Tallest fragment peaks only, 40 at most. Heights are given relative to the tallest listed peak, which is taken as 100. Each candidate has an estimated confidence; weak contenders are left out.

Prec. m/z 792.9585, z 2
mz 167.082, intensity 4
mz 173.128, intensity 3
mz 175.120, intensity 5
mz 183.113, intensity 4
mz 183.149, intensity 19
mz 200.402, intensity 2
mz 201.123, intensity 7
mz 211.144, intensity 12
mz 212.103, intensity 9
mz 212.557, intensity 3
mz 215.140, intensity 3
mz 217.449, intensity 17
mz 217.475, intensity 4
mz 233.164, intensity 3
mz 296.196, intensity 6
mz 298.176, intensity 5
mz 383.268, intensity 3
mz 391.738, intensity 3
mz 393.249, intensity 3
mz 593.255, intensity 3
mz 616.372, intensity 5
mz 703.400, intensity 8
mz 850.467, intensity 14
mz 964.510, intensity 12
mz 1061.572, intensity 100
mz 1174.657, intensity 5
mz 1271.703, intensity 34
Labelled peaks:
173.13 → a2
183.11 → b2-H2O
183.15 → internal LP-CO
201.12 → b2
211.14 → internal LP
212.10 → internal PN
296.20 → b3-H2O
298.18 → internal SLP
393.25 → b4-H2O
616.37 → y5
703.40 → y6
850.47 → y7
964.51 → y8
1061.57 → y9
1174.66 → y10
1271.70 → y11
Match: ISLPLPNFSSLNLR[Methyl], 45%
Precursor neutral mass: 1583.902 Da

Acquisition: In terms of species, the sample is from Homo sapiens. The sample: material: cells; extract: streptavidin pull-down of biotinylated proteins. Peptides were generated by digestion with trypsin. Spectra were acquired on Q Exactive HF. Where isotope peaks gave a fragment's charge, it was converted to its singly charged m/z.